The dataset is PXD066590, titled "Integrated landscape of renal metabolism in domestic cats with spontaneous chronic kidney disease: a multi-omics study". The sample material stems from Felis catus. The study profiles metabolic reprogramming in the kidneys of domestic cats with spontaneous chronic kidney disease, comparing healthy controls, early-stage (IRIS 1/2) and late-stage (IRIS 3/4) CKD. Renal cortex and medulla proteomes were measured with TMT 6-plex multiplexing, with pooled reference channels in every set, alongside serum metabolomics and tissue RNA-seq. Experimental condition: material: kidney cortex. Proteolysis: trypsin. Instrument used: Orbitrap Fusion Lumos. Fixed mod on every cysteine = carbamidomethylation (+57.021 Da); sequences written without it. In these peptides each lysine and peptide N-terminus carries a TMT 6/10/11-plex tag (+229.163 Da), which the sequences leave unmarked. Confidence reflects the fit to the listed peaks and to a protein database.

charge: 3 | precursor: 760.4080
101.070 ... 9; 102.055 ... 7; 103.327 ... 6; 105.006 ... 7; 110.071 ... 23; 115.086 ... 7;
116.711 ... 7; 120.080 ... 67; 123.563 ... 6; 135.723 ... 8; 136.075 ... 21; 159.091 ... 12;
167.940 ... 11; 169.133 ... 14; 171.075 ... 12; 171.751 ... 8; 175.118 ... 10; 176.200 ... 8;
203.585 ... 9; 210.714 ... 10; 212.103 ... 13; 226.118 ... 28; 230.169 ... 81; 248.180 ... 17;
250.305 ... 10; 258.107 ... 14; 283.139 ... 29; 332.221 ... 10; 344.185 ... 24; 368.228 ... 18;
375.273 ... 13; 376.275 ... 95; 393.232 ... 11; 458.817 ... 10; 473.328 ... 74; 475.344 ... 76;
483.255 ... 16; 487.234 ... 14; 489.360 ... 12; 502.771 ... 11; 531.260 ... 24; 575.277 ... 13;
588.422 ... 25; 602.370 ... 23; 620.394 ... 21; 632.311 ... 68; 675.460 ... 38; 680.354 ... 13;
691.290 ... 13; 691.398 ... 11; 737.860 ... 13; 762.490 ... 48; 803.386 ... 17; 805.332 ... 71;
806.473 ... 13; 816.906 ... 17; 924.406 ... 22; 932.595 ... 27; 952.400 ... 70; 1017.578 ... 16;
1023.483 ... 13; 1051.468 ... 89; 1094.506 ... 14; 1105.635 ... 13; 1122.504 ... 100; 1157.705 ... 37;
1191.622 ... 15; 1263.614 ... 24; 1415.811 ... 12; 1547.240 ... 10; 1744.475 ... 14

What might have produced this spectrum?
  EGDCNFVAPQGLSSIVK (confident)

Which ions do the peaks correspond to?
376.275,y1 +K
475.344,y2 +V
588.422,y3 +I
675.460,y4 +S
762.490,y5 +S
932.595,y7 +GL
1157.705,y9 +PQ
531.260,b3 +EGD
691.290,b4 +C
805.332,b5 +N
952.400,b6 +F
1051.468,b7 +V
1122.504,b8 +A
924.406,a6
1094.506,a8
226.118,internal PQ
283.139,internal PQG
483.255,internal PQGLS
101.070,Q immonium
102.055,E immonium
120.080,F immonium
230.169,whole tag

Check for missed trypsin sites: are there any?
It has none.

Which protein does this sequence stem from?
Renalase, FAD dependent amine oxidase (RNLS, A0ABI7WAI1), residues 102 to 118.

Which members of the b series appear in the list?
b3, b4, b5, b6, b7 and b8.

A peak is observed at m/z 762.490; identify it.
The ion y5 gives the peak at m/z 762.490; it corresponds to the last 5 residues (SSIVK), charge 1+.